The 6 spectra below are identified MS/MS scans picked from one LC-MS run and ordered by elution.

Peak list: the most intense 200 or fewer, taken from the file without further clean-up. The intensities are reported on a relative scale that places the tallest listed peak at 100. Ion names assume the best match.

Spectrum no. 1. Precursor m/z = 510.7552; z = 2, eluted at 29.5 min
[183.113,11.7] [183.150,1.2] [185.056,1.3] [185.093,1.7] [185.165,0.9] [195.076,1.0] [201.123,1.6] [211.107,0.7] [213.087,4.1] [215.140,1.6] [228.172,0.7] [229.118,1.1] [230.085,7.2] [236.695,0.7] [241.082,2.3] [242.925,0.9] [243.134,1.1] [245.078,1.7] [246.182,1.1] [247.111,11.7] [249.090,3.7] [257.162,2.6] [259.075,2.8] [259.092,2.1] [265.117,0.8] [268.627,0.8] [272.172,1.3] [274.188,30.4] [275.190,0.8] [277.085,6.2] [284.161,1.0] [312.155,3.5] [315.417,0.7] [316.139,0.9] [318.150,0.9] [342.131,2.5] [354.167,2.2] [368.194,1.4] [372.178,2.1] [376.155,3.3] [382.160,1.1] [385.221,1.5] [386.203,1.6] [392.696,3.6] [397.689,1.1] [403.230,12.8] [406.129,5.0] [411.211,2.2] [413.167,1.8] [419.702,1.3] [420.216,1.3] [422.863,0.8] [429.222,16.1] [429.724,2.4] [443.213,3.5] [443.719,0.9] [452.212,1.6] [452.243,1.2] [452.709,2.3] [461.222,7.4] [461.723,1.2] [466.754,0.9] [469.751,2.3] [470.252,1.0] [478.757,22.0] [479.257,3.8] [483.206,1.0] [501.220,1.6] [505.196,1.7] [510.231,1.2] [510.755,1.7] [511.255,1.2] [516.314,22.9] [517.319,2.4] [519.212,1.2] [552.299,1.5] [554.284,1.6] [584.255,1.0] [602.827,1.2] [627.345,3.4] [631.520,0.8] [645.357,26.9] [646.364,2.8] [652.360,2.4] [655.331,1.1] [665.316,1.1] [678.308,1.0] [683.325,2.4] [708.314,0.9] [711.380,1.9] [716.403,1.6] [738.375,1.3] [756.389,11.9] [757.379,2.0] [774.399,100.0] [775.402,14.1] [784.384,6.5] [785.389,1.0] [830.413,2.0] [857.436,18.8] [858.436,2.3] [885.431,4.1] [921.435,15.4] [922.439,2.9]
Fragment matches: 274.188 [y2 +VR], 403.230 [y3 +E], 516.314 [y4 +I], 645.357 [y5 +E], 774.399 [y6 +E], 921.435 [y7 +M[Oxidation]], 461.222 [y7++], 247.111 [b2 +VM[Oxidation]], 376.155 [b3 +E], 505.196 [b4 +E], 257.162 [y2-NH3], 385.221 [y3-H2O], 386.203 [y3-NH3], 627.345 [y5-H2O], 756.389 [y6-H2O], 757.379 [y6-NH3], 857.436 [y7-CH4SO], 429.222 [y7-CH4SO++], 452.212 [y7-H2O++], 452.709 [y7-NH3++], 183.113 [b2-CH4SO], 312.155 [b3-CH4SO], 554.284 [b5-CH4SO], 683.325 [b6-CH4SO], 478.757 [precursor-CH4SO++], 510.755 [precursor++], 201.123 [int(EV-CO)], 211.107 [int(EV-H2O)], 215.140 [int(EI-CO)], 229.118 [int(EV)], 241.082 [int(EE-H2O)], 243.134 [int(EI)], 249.090 [int(M[Oxidation]E-CO)], 259.075 [int(M[Oxidation]E-H2O)], 259.092 [int(EE)], 277.085 [int(M[Oxidation]E)], 354.167 [int(EEI-H2O)], 372.178 [int(EEI)], 406.129 [int(M[Oxidation]EE)], 501.220 [int(EEIE)], 519.212 [int(M[Oxidation]EEI)], 275.190 [y2 iso1], 429.724 [y7-CH4SO++ iso1], 461.723 [y7++ iso1], 479.257 [precursor-CH4SO++ iso1], 511.255 [precursor++ iso1], 517.319 [y4 iso1], 646.364 [y5 iso1], 775.402 [y6 iso1], 858.436 [y7-CH4SO iso1], 922.439 [y7 iso1]
Shortlist:
1) VM[Oxidation]EEIEVR 0.99
Mass error: +0.1 ppm
Neutral mass: 1019.496 Da

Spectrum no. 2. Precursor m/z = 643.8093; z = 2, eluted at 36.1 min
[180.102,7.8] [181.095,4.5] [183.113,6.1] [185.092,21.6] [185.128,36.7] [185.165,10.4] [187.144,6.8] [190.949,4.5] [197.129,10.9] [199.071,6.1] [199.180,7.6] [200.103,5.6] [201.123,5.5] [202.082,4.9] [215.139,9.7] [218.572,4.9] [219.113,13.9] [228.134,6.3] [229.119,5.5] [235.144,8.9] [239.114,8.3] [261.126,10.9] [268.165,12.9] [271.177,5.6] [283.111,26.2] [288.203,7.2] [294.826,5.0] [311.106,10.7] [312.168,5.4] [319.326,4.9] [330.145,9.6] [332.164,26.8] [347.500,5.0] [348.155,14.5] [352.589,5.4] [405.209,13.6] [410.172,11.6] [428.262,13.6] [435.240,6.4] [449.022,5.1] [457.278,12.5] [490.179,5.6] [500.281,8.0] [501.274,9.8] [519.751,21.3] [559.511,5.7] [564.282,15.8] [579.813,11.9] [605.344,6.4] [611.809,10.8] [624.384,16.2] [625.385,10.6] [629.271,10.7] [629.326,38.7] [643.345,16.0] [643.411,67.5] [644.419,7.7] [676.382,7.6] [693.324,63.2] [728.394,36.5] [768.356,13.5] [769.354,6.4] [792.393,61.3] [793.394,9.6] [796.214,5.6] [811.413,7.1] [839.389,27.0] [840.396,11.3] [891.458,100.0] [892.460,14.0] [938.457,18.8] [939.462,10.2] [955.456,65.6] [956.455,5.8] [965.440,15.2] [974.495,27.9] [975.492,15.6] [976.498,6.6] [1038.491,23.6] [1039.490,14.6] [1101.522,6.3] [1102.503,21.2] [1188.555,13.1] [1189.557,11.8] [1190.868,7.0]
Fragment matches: 288.203 [y2 +LR], 435.240 [y3 +M[Oxidation]], 564.282 [y4 +E], 693.324 [y5 +E], 792.393 [y6 +V], 955.456 [y7 +Y], 185.128 [b2 +AL], 332.164 [b3 +M[Oxidation]], 271.177 [y2-NH3], 500.281 [y4-CH4SO], 629.326 [y5-CH4SO], 728.394 [y6-CH4SO], 891.458 [y7-CH4SO], 1038.491 [y8-CH4SO], 268.165 [b3-CH4SO], 611.809 [precursor-CH4SO++], 410.172 [int(M[Oxidation]YV)], 793.394 [y6 iso1], 892.460 [y7-CH4SO iso1], 956.455 [y7 iso1], 1039.490 [y8-CH4SO iso1]
Shortlist:
1) ALM[Oxidation]YVEEM[Oxidation]LR 0.99
Mass error: -0.5 ppm
Neutral mass: 1285.604 Da

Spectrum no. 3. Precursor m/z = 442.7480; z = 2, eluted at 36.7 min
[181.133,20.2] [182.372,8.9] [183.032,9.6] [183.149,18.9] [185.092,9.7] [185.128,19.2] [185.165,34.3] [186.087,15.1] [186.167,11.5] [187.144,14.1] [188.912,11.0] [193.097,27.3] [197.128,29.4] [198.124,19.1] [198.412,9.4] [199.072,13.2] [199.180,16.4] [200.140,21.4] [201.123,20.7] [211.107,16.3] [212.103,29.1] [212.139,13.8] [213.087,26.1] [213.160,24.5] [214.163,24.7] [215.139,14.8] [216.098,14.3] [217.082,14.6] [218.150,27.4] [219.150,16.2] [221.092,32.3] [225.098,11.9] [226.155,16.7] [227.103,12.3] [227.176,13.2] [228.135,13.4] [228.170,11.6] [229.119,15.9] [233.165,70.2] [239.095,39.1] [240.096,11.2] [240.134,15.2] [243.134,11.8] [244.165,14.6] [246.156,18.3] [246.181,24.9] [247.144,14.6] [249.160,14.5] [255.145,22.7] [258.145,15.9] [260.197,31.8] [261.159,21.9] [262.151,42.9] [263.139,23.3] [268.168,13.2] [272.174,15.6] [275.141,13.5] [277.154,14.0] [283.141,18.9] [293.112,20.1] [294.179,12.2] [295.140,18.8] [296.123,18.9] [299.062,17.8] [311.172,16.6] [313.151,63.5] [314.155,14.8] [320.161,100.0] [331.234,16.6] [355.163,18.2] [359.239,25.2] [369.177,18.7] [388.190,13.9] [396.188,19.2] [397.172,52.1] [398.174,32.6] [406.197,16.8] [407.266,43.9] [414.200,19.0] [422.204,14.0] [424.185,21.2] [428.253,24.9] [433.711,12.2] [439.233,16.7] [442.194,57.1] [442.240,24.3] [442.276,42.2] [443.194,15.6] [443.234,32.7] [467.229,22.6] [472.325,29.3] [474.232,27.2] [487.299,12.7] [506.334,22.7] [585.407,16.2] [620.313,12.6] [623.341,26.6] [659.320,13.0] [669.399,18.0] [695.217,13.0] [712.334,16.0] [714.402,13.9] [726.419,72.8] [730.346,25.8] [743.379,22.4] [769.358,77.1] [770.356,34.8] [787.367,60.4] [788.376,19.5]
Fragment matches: 260.197 [y2 +IK], 407.266 [y3 +F], 506.334 [y4 +V], 669.399 [y5 +Y], 726.419 [y6 +G], 216.098 [b3 +SAG]
Shortlist:
1) SAGYVFIK 0.90
Mass error: +1.2 ppm
Neutral mass: 883.481 Da

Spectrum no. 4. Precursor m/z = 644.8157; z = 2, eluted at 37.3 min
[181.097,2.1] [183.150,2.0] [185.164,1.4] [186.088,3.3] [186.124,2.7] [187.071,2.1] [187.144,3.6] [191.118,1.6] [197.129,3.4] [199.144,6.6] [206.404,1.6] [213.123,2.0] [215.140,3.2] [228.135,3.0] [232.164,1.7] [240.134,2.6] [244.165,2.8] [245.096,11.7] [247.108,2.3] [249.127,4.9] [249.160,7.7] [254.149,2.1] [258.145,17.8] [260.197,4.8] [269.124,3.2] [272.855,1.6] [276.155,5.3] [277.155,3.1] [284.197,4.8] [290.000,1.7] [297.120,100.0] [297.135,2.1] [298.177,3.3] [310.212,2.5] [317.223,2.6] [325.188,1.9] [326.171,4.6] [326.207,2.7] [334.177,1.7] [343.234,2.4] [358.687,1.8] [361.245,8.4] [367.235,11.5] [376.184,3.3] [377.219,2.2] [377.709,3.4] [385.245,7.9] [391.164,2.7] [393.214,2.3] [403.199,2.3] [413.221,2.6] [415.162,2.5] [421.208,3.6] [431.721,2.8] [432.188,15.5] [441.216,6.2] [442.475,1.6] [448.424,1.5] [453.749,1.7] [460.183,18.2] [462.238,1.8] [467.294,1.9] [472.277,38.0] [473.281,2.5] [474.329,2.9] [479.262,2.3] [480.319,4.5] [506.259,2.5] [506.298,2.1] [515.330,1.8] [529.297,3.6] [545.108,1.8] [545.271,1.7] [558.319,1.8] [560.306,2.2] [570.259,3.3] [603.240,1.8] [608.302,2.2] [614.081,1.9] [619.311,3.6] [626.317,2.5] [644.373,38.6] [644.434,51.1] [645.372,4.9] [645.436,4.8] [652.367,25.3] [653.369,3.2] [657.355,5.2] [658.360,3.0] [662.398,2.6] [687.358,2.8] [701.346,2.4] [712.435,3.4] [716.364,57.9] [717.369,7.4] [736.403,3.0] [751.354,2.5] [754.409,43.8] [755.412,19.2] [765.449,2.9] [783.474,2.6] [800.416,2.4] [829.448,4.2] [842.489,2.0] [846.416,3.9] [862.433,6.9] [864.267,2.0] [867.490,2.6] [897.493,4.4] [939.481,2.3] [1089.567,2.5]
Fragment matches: 276.155 [y2 +EK], 472.277 [y4 +PV], 619.311 [y5 +M[Oxidation]], 716.364 [y6 +P], 358.687 [y6++], 829.448 [y7 +I], 297.120 [b3 +[Gln->pyro-Glu]-QGQ], 460.183 [b4 +Y], 258.145 [y2-H2O], 652.367 [y6-CH4SO], 765.449 [y7-CH4SO], 269.124 [a3], 432.188 [a4], 186.088 [int(GQ)], 197.129 [int(PV)], 245.096 [int(PM[Oxidation])], 249.160 [int(YI-CO)], 277.155 [int(YI)], 326.171 [int(PVE)], 441.216 [int(PM[Oxidation]PV)], 462.238 [int(GQYI)], 570.259 [int(PM[Oxidation]PVE)], 473.281 [y4 iso1], 653.369 [y6-CH4SO iso1], 717.369 [y6 iso1]
Shortlist:
1) [Gln->pyro-Glu]-QGQYIPM[Oxidation]PVEK 0.99
Mass error: -0.1 ppm
Neutral mass: 1287.617 Da

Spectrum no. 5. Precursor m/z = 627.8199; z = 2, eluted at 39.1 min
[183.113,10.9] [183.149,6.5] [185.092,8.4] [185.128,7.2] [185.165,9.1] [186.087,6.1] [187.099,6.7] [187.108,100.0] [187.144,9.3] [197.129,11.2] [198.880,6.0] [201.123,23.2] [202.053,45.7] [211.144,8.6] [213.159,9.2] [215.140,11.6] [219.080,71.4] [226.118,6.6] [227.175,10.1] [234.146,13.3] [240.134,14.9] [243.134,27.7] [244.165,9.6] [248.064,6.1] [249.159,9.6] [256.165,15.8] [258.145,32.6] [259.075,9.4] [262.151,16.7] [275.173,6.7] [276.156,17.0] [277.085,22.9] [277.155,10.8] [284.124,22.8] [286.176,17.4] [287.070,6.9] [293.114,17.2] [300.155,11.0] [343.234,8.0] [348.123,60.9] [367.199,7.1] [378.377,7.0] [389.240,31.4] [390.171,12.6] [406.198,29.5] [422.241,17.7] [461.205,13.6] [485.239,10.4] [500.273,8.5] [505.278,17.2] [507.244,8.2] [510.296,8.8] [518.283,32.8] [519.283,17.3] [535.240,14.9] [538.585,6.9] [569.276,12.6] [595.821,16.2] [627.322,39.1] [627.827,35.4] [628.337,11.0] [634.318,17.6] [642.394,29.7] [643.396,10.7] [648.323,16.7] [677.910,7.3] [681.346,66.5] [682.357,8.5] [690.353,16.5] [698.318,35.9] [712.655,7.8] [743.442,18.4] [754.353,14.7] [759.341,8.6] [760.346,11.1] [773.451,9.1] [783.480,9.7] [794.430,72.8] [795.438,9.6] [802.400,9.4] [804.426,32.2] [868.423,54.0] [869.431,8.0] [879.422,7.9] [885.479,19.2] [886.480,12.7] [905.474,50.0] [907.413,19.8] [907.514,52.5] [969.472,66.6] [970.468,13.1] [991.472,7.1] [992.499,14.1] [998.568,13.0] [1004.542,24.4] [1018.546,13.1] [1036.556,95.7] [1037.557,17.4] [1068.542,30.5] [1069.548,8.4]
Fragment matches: 276.156 [y2 +EK], 389.240 [y3 +L], 518.283 [y4 +E], 681.346 [y5 +Y], 794.430 [y6 +I], 907.514 [y7 +I], 1036.556 [y8 +E], 219.080 [b2 +AM[Oxidation]], 348.123 [b3 +E], 461.205 [b4 +I], 258.145 [y2-H2O], 500.273 [y4-H2O], 1018.546 [y8-H2O], 284.124 [b3-CH4SO], 510.296 [b5-CH4SO], 802.400 [b7-CH4SO], 595.821 [precursor-CH4SO++], 390.171 [int(M[Oxidation]EI)], 406.198 [int(IYE)], 519.283 [int(EIIY)], 535.240 [int(YELE)], 795.438 [y6 iso1], 1037.557 [y8 iso1]
Shortlist:
1) AM[Oxidation]EIIYELEK 0.99
Mass error: +3.1 ppm
Neutral mass: 1253.625 Da

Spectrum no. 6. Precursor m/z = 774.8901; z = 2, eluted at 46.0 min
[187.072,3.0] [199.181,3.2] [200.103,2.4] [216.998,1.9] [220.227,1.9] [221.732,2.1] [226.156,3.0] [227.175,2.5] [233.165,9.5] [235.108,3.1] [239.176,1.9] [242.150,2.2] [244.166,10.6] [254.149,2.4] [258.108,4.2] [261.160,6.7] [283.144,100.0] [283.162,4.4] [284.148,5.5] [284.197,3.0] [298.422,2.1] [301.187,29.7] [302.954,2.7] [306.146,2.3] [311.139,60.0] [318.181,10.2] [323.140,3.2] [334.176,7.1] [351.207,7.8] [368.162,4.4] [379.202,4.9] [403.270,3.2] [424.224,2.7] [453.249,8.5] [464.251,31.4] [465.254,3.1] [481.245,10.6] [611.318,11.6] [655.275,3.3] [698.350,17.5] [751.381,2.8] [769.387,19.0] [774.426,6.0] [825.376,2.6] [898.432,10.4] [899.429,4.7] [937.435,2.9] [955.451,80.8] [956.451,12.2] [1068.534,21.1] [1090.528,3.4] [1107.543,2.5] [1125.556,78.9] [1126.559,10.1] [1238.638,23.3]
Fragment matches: 244.166 [y2 +PK], 301.187 [y3 +G], 464.251 [y4 +Y], 611.318 [y5 +F], 698.350 [y6 +S], 769.387 [y7 +A], 898.432 [y8 +E], 955.451 [y9 +G], 1068.534 [y10 +I], 1125.556 [y11 +G], 1238.638 [y12 +I], 311.139 [b2 +YF], 424.224 [b3 +I], 481.245 [b4 +G], 226.156 [y2-H2O], 751.381 [y7-H2O], 937.435 [y9-H2O], 1107.543 [y11-H2O], 283.144 [a2], 453.249 [a4], 187.072 [int(GE)], 233.165 [int(FI-CO)], 235.108 [int(SF)], 258.108 [int(GEA)], 261.160 [int(FI)], 284.197 [int(IGI)], 306.146 [int(ASF)], 318.181 [int(FIG)], 368.162 [int(FYG)], 284.148 [a2 iso1], 465.254 [y4 iso1], 899.429 [y8 iso1], 956.451 [y9 iso1], 1126.559 [y11 iso1]
Shortlist:
1) YFIGIGEASFYGPK 0.99
Mass error: -0.2 ppm
Neutral mass: 1547.766 Da

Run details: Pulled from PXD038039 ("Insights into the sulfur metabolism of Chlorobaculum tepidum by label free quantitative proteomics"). Sample species: Chlorobaculum tepidum TLS. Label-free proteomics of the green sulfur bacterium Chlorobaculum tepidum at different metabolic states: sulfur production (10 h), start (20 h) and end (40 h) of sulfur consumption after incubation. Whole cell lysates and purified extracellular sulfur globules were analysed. Digestion protease: trypsin. Note that fragmentation was by HCD.